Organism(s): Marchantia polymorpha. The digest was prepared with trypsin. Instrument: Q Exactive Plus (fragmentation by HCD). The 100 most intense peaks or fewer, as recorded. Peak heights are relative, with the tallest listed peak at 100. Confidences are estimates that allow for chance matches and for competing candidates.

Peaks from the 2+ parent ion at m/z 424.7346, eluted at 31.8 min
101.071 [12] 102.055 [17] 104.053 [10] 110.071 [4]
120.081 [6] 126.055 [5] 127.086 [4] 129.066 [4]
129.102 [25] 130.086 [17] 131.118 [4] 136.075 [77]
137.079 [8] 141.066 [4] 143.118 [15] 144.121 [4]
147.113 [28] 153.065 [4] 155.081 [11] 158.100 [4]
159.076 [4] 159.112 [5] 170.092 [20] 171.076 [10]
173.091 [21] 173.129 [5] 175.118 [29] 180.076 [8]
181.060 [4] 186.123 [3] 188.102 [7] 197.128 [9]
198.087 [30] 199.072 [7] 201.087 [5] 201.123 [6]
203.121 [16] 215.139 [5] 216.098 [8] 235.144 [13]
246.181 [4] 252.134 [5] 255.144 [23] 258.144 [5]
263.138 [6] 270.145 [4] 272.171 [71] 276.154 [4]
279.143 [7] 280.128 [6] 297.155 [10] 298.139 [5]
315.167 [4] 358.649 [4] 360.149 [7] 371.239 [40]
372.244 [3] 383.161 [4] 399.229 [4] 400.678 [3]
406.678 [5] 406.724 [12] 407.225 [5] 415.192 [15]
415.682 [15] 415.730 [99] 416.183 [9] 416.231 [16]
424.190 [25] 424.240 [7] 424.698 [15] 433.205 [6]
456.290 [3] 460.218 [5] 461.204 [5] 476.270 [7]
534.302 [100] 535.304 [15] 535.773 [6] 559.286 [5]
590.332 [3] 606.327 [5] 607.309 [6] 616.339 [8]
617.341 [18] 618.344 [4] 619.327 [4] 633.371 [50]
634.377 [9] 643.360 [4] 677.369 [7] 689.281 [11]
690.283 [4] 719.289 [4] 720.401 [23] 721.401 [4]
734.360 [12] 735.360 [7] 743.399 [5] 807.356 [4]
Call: QSVYVPR
Probability: 99%
Share of listed intensity explained: 56%
Source protein: Lipoxygenase (AXG93_2507s1220, A0A176W5K5)
Position in protein: 348-354
Species: Marchantia polymorpha
Peaks accounted for: y1 = 175.118 | y2 = 272.171 | y3 = 371.239 | y4 = 534.302 | y5 = 633.371 | y6 = 720.401 | b2 = 216.098 | b3 = 315.167 | y2-NH3 = 255.144 | y5-NH3 = 616.339 | b2-H2O = 198.087 | b2-NH3 = 199.072 | b3-H2O = 297.155 | b3-NH3 = 298.139 | b4-H2O = 460.218 | b4-NH3 = 461.204 | b5-H2O = 559.286 | a1 = 101.071 | a2 = 188.102 | precursor-H2O++ = 415.730 | VP internal = 197.128 | VY-CO internal = 235.144 | VY internal = 263.138 | imm Y = 136.075 | imm Y iso1 = 137.079 | y3 iso1 = 372.244 | precursor-H2O++ iso1 = 416.231 | y4 iso1 = 535.304 | y5 iso1 = 634.377 | y6 iso1 = 721.401